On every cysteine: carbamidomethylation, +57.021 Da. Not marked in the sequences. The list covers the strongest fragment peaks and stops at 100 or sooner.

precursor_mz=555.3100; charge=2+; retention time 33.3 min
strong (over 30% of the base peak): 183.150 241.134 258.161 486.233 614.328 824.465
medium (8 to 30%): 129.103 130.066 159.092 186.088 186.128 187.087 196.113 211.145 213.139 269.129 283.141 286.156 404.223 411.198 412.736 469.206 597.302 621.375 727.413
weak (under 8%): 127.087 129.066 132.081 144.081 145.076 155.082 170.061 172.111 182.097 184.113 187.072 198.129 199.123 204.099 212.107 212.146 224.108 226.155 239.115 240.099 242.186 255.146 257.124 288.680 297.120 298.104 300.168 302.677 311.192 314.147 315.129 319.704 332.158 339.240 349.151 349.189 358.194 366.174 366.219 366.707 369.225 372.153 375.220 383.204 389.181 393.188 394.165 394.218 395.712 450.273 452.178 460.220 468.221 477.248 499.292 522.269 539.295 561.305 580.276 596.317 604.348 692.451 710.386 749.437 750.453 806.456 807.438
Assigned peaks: y2 at 204.10, y3 at 332.16, y4 at 389.18, y5 at 486.23, y6 at 614.33, y7 at 727.41, y8 at 824.47, y8²⁺ at 412.74, b2 at 286.16, y2-H2O at 186.09, y2-NH3 at 187.07, y3-H2O at 314.15, y3-NH3 at 315.13, y4-NH3 at 372.15, y5-NH3 at 469.21, y6-NH3 at 597.30, y7-NH3 at 710.39, y8-NH3 at 807.44, y8-NH3²⁺ at 404.22, a2 at 258.16, internal-PG-CO at 127.09, internal-PG at 155.08, internal-PI-CO at 183.15, internal-PI at 211.15, internal-KP at 226.16, internal-IK at 242.19, internal-QQ at 257.12, internal-PGQ at 283.14, internal-PIK at 339.24, internal-PGQQ at 411.20, internal-PIKPGQ at 621.38, W immonium at 159.09, internal-PI 13C at 212.15
Proposed peptide: WVPIKPGQQG
Match confidence: firm, 99%
Modified residues: none
Calculated mass: 1108.6029 Da
Precursor error: +2.3 ppm
Intensity explained: 62%
From protein: Ena/VASP-like protein (EVL, Q9UI08)
Protein's organism: Homo sapiens
Observed mass: 1108.605 Da
Residues the ladder does not order: W1-V2, Q9-G10

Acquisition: Derived from Homo sapiens. Fragmentation = HCD.